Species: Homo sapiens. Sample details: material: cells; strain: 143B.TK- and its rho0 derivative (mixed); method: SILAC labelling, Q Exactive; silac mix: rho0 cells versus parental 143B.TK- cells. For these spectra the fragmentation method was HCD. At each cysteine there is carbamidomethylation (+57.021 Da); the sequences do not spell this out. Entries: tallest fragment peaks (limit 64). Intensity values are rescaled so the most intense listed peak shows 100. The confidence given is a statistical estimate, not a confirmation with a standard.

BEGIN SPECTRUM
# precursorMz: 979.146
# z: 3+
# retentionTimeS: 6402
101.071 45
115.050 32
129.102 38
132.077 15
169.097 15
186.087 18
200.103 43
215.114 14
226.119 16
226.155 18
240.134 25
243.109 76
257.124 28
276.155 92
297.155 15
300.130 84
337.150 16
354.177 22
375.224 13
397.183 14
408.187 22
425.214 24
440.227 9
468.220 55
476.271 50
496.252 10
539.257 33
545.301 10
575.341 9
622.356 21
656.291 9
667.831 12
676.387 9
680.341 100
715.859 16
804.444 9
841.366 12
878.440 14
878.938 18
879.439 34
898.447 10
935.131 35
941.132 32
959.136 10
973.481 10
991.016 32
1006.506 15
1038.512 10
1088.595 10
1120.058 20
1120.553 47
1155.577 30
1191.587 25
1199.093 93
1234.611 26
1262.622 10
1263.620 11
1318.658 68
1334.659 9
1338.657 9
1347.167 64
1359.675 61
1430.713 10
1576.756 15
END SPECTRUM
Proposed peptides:
1) [Carbamyl]-AQGPAASAEEPKPVEAPAANSDQTVTVKE (firm)
Chemical formula: C123H199N35O48 | Matched intensity: 84% | Species: Homo sapiens | Precursor neutral mass: 2934.416 Da | Residues the ladder does not order: P11-K12, P13-E15, S21-D22, K28-E29
Ion assignments:
mz,ion
680.34,y13++
1199.09,y23++
276.16,y2
300.13,b3
243.11,b2
1318.66,y26++
1347.17,y27++
1359.68,y13
468.22,b5
476.27,y4
1120.55,y10
101.07,imm Q
879.44,y26+++
539.26,b6
991.02,y19++
115.05,b1
941.13,y28+++
1155.58,y22++
257.12,int AAN
1234.61,y24++
1191.59,y11
240.13,int PAA
354.18,int QGPA
622.36,int PKPVEA
1120.06,y21++
186.09,int QG
878.94,y17++ 13C
226.16,int PK
715.86,y14++
226.12,int GPA
297.16,int GPAA
1006.51,y9
1576.76,b16
169.10,int PA
878.44,y17++
397.18,b4
215.11,a2
375.22,y3
1263.62,y12 13C
898.45,y27+++
1430.71,y14
1262.62,y12
804.44,y7
1338.66,y27-NH3++
440.23,a5
676.39,y6
575.34,y5